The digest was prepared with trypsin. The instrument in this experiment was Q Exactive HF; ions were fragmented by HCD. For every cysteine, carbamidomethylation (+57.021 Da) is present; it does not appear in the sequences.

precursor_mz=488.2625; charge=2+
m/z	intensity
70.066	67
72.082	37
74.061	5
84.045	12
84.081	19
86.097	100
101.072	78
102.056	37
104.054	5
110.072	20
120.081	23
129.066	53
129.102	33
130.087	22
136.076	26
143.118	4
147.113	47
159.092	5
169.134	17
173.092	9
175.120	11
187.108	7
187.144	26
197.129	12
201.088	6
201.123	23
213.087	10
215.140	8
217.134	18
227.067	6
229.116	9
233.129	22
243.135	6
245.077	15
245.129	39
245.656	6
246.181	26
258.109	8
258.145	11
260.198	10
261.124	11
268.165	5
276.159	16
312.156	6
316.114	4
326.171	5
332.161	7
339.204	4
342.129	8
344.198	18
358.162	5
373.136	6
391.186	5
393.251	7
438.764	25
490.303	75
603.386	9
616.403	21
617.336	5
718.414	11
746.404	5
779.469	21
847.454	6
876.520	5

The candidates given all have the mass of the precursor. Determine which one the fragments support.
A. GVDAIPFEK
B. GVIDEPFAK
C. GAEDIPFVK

C (GAEDIPFVK). Count the b and y ions that match: 2 for A, 1 for B and 11 for C.

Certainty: 99%
Explained peaks:
86.097	imm(L/I)
101.072	a2
490.303	y4
70.066	imm(P)
129.066	b2
147.113	y1
245.129	int. PF
72.082	imm(V)
102.056	imm(E)
129.102	y1-H2O
246.181	y2
120.081	imm(F)
201.123	int. DI-CO
130.087	y1-NH3
84.081	imm(K-NH3)
344.198	int. PFV
217.134	int. PF-CO
245.077	int. ED
84.045	imm(E-H2O)
718.414	y6
603.386	y5
173.092	int. AE-CO
229.116	int. DI
258.109	b3
393.251	y3
847.454	y7
373.136	b4
201.088	int. AE
245.656	y4^2
227.067	int. ED-H2O
358.162	int. EDI
326.171	int. DIP
316.114	int. AED